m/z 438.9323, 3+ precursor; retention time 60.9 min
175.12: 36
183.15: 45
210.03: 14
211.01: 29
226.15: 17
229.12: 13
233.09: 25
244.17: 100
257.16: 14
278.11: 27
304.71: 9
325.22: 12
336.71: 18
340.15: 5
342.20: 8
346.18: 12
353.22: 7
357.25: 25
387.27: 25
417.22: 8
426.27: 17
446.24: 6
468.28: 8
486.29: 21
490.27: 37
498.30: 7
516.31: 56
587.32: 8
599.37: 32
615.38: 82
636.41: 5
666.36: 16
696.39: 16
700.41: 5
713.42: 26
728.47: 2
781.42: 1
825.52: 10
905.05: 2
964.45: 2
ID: TKLM(ox)PIVEIVR
P(correct): 0.99
Mods: oxidation on M4 | Elemental formula: C59H107N15O16S | Calculated mass: 1313.7741 Da | Matched intensity: 40% | Bond coverage: 6 of 10 | Measured neutral mass: 1313.775 Da | Stretches of unproven order: T1-M4, I9-V10
Fragment annotation: y1 at 175.12, y2-NH3 at 257.16, b3-H2O at 325.22, IVE internal at 342.20, y3 at 387.27, b4-CH4SO at 426.27, b4 at 490.27, y4-H2O at 498.30, y4 at 516.31, b5 at 587.32, y5 at 615.38, b6-CH4SO at 636.41, b6 at 700.41, y6 at 728.47, y7 at 825.52
Probable second peptide in the scan: YNIELPK (2+, m/z 438.74): y2 at 244.17, b2 at 278.11, y3 at 357.25, y4 at 486.29, y5 at 599.37, y6 at 713.42

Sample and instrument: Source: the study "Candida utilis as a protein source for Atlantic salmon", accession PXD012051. The sample comes from Salmo salar. Sample conditions: material: blood plasma. Digest: trypsin. MS used: Q Exactive.